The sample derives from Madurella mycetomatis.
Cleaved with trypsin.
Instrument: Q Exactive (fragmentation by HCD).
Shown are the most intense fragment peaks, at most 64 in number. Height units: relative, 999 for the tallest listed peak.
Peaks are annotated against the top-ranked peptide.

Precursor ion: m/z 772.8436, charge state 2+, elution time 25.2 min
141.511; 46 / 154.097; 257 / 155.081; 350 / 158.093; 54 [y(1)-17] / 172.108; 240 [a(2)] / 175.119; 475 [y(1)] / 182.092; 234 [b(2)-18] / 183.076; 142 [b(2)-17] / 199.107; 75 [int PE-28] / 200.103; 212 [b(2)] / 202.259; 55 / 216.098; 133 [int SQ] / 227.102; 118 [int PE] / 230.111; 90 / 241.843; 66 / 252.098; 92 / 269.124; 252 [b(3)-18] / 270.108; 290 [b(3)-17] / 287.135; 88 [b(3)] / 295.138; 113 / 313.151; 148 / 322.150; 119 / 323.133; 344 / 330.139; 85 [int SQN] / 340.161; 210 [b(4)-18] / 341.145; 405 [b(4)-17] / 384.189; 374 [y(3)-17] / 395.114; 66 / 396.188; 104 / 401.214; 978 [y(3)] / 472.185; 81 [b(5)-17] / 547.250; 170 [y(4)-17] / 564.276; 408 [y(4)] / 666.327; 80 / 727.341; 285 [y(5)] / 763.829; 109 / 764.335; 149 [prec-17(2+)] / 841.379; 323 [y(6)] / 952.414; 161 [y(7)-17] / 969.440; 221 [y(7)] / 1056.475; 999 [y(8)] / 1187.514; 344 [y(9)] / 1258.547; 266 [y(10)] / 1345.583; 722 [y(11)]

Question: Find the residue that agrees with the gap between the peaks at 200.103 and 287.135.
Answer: The residue mass of serine (S) is 87.032, which matches the gap of 87.032.

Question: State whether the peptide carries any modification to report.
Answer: Modifications to report: none.

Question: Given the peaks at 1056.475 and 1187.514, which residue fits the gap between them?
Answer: Difference 131.039, in line with methionine (M) (residue mass 131.040).

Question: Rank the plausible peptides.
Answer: QASAMSQNYYPER
P(correct): 99%

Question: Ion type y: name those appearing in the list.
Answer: y1, y3, y4, y5, y6, y7, y8, y9, y10 and y11.

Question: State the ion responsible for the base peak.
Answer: The signal at m/z 1056.475 corresponds to y(8), namely the last 8 residues (SQNYYPER), charge 1+.

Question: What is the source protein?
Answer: Sec14 cytosolic factor (MMYC01_205743, A0A175W225), residues 202 to 214.

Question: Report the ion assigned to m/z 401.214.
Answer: m/z 401.214, ion y(3), the last 3 residues (PER), charge 1+.